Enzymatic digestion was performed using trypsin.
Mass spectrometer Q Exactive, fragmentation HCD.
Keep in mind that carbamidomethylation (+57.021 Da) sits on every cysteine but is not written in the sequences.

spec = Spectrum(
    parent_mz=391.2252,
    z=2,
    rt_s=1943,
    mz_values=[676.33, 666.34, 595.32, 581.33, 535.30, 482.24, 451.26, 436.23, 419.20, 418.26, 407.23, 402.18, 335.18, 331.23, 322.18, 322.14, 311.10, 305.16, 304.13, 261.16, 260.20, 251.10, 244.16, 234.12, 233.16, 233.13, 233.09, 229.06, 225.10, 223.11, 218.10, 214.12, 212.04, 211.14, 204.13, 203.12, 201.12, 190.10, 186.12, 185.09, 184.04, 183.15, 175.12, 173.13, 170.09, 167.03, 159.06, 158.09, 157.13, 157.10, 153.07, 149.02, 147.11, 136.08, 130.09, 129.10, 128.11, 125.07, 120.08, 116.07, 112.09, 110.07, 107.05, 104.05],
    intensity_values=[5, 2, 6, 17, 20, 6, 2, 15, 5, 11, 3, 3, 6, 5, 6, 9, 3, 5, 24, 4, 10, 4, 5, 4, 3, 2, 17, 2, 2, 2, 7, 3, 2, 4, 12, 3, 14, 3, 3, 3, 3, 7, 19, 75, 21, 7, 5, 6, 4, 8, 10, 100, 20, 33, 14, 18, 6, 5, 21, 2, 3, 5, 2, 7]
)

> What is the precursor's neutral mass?
(m/z − 1.00728) × 2 = 780.436 Da.

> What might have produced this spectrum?
SLYSAIK
Chance of being right: 0.98
Also possible: none in contention

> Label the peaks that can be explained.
{"173.13": "a2", "136.08": "imm. Y", "304.13": "internal YSA-H2O", "147.11": "y1", "129.10": "y1-H2O", "581.33": "y5", "130.09": "y1-NH3", "201.12": "b2", "418.26": "y4", "260.20": "y2", "322.14": "internal YSA", "331.23": "y3"}

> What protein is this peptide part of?
Annexin A3 (ANXA3, P12429, Homo sapiens), residues 298 to 304.

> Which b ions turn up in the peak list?
b2.